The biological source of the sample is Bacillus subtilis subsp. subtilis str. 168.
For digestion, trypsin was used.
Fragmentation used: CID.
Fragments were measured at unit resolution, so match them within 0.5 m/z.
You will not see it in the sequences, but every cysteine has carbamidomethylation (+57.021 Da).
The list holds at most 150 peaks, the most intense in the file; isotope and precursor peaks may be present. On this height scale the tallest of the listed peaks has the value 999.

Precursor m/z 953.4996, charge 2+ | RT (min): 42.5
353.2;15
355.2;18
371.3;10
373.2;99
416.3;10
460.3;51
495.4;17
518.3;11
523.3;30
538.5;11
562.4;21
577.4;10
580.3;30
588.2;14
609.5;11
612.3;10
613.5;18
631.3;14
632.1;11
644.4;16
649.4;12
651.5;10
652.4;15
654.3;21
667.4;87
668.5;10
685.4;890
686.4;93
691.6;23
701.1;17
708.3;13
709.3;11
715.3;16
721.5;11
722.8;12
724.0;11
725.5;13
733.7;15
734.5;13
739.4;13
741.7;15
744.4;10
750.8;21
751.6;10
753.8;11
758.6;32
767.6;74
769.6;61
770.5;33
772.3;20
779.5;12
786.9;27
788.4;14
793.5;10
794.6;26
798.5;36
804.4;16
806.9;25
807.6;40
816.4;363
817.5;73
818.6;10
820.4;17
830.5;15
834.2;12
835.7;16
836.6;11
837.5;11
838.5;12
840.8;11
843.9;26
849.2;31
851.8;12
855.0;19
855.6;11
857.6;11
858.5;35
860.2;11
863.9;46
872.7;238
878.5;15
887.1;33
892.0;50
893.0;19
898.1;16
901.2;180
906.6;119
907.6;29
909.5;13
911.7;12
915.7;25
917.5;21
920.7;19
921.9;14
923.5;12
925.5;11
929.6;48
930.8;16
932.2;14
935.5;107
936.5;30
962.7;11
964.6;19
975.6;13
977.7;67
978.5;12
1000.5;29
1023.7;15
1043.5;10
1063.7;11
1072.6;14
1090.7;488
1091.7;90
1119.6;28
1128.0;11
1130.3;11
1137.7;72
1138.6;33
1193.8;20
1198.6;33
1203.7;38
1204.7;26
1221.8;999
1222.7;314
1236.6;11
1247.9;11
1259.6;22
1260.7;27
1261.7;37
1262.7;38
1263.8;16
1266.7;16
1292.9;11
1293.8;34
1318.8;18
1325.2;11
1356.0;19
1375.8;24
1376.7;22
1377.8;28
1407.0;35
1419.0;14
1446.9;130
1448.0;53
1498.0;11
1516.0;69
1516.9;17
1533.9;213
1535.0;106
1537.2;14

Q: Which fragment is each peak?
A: 373.2 [y4], 460.3 [y5], 685.4 [y8], 816.4 [y9], 929.6 [y10], 1000.5 [y11], 1137.7 [y12], 1293.8 [y14], 769.6 [b7], 906.6 [b8], 977.7 [b9], 1090.7 [b10], 1221.8 [b11], 1375.8 [b13], 1446.9 [b14], 1533.9 [b15], 872.7 [b17(2+)], 901.2 [b18(2+)], 667.4 [y8-18], 798.5 [y9-18], 1119.6 [y12-18], 1203.7 [b11-18], 1516.0 [b15-18], 668.5 [y8-18 isotope], 686.4 [y8 isotope], 770.5 [b7 isotope], 817.5 [y9 isotope], 907.6 [b8 isotope], 978.5 [b9 isotope], 1091.7 [b10 isotope], 1138.6 [y12 isotope], 1222.7 [b11 isotope], 1376.7 [b13 isotope], 1448.0 [b14 isotope], 1516.9 [b15-18 isotope], 1535.0 [b15 isotope]

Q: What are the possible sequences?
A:
1) KLEELGVHAIMPGASPIGS (99%)